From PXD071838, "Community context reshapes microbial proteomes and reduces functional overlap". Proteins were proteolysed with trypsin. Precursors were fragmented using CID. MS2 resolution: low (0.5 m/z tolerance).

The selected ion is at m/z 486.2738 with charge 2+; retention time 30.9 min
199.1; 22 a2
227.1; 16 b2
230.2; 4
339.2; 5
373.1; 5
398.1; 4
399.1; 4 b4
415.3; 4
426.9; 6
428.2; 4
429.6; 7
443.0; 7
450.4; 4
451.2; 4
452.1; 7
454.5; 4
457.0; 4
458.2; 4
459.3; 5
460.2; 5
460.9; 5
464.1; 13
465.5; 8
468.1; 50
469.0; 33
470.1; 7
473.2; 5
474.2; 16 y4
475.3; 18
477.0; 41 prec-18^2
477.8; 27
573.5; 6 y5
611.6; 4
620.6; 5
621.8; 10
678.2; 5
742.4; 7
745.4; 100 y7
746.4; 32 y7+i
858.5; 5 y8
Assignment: IIGDVTPEK
Confidence: 0.98
Could also be: none in contention
Chemical formula: C43H74N10O15; Calculated mass: 970.5335 Da; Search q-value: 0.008; Source protein: GMP synthase [glutamine-hydrolyzing] (guaA, A0A1M6A0E2); Taxon: Butyrivibrio fibrisolvens; Residues whose order the peaks leave open: G3-D4, T6-K9